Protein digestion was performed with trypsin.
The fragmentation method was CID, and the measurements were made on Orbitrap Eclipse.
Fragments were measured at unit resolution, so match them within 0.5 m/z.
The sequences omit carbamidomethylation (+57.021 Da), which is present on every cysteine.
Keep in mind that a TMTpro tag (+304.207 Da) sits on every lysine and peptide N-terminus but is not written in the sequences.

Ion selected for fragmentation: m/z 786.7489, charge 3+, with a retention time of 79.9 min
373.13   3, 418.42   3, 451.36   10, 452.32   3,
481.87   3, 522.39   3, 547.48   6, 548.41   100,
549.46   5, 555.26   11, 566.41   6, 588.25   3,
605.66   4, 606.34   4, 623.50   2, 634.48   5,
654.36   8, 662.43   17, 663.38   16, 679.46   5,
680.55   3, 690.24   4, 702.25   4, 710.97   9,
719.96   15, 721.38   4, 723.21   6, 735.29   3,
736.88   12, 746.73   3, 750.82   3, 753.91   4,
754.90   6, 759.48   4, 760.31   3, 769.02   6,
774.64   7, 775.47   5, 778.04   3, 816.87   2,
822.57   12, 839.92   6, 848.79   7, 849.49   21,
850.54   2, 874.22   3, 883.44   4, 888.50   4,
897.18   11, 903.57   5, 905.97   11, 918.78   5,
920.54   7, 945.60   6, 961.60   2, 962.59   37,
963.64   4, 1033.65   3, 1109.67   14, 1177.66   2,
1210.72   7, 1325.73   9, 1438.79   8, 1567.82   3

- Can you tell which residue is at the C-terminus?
  The residue is lysine (K).

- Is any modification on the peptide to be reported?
  Yes, modified as follows: oxidation on M8.

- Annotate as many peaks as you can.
  451.36 -> y1 +K; 548.41 -> y2 +P; 662.43 -> y3 +N; 920.54 -> y5 +EE; 1033.65 -> y6 +L; 418.42 -> b1 +L; 634.48 -> b3 +SE; 721.38 -> b4 +S; 849.49 -> b6 +GA; 962.59 -> b7 +I; 1109.67 -> b8 +M[+15.9949]; 555.26 -> b8++; 1210.72 -> b9 +T; 1325.73 -> b10 +D; 1438.79 -> b11 +L; 719.96 -> b11++; 1567.82 -> b12 +E; 905.97 -> b14++ +EN; 903.57 -> y5-NH3; 654.36 -> b10-H2O++; 710.97 -> b11-H2O++; 839.92 -> b13-H2O++; 897.18 -> b14-H2O++; 452.32 -> y1 isotope; 549.46 -> y2 isotope; 850.54 -> b6 isotope; 963.64 -> b7 isotope

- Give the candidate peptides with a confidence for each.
  LSESGAIM[+15.9949]TDLEENPK
Confidence in the match: 0.99
Alternative assignments: n/a